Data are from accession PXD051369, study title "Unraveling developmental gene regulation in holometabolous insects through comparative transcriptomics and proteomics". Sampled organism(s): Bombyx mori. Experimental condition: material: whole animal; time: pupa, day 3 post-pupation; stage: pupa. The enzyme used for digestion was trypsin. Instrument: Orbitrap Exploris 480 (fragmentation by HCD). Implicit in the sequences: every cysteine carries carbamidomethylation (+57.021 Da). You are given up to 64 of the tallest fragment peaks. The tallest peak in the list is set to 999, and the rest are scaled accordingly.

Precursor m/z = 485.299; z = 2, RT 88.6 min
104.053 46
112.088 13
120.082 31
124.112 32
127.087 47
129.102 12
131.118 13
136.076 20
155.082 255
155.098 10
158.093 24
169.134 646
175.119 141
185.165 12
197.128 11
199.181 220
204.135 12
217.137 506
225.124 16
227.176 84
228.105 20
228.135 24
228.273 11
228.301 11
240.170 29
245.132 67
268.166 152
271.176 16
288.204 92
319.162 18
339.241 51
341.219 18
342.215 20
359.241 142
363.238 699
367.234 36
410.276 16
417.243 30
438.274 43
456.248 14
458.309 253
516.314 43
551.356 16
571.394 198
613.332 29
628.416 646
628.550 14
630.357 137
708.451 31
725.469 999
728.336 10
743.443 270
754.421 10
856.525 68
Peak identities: {"y(1)": 175.119, "y(2)": 288.204, "y(3)": 359.241, "y(4)": 458.309, "y(5)": 571.394, "y(6)": 628.416, "y(7)": 725.469, "y(7)++": 363.238, "b(2)": 245.132, "y(1)-NH3": 158.093, "y(2)-NH3": 271.176, "y(3)-NH3": 342.215, "a(2)": 217.137, "internal PG-CO": 127.087, "internal PG": 155.082, "internal PGL": 268.166, "internal GLVA": 341.219, "internal PGLV": 367.234, "internal PGLVA": 438.274, "internal PGLVAL": 551.356, "imm M": 104.053, "imm R-NH3": 112.088}
Proposed peptides:
1. LMPGLVALR: very high, 99%
Modified residues: none
Elemental formula: C44H80N12O10S
Calculated monoisotopic mass: 968.5841 Da
Share of listed intensity explained: 69%
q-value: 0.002
Observed mass: 968.583 Da
Order taken from the database: L1-M2